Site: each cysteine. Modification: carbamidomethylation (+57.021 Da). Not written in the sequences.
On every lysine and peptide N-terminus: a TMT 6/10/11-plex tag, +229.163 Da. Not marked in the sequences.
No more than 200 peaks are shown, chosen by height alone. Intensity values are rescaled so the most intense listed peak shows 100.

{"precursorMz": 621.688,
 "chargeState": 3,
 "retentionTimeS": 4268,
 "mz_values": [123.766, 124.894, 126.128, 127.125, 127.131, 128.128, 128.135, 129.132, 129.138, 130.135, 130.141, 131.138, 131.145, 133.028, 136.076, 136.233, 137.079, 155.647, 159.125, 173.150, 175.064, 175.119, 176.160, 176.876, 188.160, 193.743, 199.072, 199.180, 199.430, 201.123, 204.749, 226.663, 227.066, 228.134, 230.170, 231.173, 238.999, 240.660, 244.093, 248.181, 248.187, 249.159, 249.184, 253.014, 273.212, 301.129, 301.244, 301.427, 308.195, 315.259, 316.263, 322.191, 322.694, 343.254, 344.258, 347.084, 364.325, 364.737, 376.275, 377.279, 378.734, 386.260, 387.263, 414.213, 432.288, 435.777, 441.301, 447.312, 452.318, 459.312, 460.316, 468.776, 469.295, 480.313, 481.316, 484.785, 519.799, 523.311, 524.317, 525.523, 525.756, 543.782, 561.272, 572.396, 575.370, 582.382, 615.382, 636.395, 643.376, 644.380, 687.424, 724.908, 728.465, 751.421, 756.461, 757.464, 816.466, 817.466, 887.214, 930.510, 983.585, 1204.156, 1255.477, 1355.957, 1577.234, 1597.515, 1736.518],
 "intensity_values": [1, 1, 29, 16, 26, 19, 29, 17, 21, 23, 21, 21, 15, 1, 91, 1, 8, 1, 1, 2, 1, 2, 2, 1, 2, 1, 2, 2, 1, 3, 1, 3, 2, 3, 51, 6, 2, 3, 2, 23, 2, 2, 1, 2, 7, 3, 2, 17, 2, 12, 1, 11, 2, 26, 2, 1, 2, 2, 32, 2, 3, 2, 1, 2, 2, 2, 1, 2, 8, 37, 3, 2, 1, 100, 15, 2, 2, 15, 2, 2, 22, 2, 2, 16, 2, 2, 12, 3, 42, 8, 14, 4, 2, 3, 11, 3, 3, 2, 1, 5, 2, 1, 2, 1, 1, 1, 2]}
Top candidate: IHYLLNEDIM[Oxidation]K (99%)
Theoretical neutral mass: 1862.0378 Da; Share of listed intensity explained: 83%; Backbone bonds with an ion: 9 of 10; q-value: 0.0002; Precursor neutral mass: 1862.042 Da; Residues whose order the peaks leave open: L5-N6
Matched peaks:
m/z 376.275: y1
m/z 523.311: y2
m/z 636.395: y3
m/z 751.421: y4
m/z 343.254: b1
m/z 480.313: b2
m/z 240.660: b2++
m/z 643.376: b3
m/z 322.191: b3++
m/z 756.461: b4
m/z 378.734: b4++
m/z 983.585: b6
m/z 459.312: y2-CH4SO
m/z 572.396: y3-CH4SO
m/z 687.424: y4-CH4SO
m/z 816.466: y5-CH4SO
m/z 930.510: y6-CH4SO
m/z 315.259: a1
m/z 452.318: a2
m/z 615.382: a3
m/z 728.465: a4
m/z 228.134: internal LN
m/z 244.093: internal NE
m/z 301.129: internal HY
m/z 414.213: internal HYL
m/z 136.076: imm Y
m/z 230.170: intact tag
m/z 126.128: tag reporter
m/z 127.125: tag reporter
m/z 127.131: tag reporter
m/z 128.128: tag reporter
m/z 128.135: tag reporter
m/z 129.132: tag reporter
m/z 129.138: tag reporter
m/z 130.135: tag reporter
m/z 130.141: tag reporter
m/z 131.138: tag reporter
m/z 131.145: tag reporter
m/z 137.079: imm Y 13C
m/z 231.173: intact tag 13C
m/z 316.263: a1 13C
m/z 322.694: b3++ 13C
m/z 344.258: b1 13C
m/z 377.279: y1 13C
m/z 460.316: y2-CH4SO 13C
m/z 481.316: b2 13C
m/z 524.317: y2 13C
m/z 644.380: b3 13C
m/z 757.464: b4 13C
m/z 817.466: y5-CH4SO 13C

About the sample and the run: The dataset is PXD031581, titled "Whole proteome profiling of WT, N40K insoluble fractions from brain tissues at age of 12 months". The sample was taken from Mus musculus. The sample: run type: fraction series; material: hippocampus; time: 12 months of age; extract: RIPA-insoluble fraction (8 M urea, 2% SDS); tmt mix: wild type and N40K transgenic; fraction: 28. Protease: trypsin. Peptides were fragmented with HCD and the spectra were recorded on Q Exactive HF.